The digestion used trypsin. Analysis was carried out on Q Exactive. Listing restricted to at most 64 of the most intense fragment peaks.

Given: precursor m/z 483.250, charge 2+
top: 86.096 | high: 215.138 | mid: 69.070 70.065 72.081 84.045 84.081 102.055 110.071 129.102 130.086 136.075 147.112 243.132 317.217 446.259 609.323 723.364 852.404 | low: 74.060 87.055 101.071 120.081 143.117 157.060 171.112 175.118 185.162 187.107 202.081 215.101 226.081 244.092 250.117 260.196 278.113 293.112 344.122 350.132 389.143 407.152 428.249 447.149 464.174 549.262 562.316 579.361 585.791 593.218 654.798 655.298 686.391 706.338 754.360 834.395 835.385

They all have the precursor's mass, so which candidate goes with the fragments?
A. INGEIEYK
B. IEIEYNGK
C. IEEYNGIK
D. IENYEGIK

Candidate D.

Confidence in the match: 0.99
What each peak is: 84.045: imm. E-H2O, 84.081: imm. K-NH3, 86.096: imm. L/I, 87.055: imm. N, 102.055: imm. E, 129.102: y(1)-H2O, 130.086: y(1)-NH3, 136.075: imm. Y, 143.117: int(GI-CO), 147.112: y(1), 171.112: int(GI), 215.138: a(2), 226.081: int(EN-H2O), 243.132: b(2), 244.092: int(EN), 250.117: int(NY-CO), 260.196: y(2), 278.113: int(NY), 293.112: int(YE), 317.217: y(3), 350.132: int(YEG), 389.143: int(ENY-H2O), 407.152: int(ENY), 428.249: y(4)-H2O, 446.259: y(4), 464.174: int(NYEG), 609.323: y(5), 706.338: y(6)-NH3, 723.364: y(6), 834.395: y(7)-H2O, 835.385: y(7)-NH3, 852.404: y(7)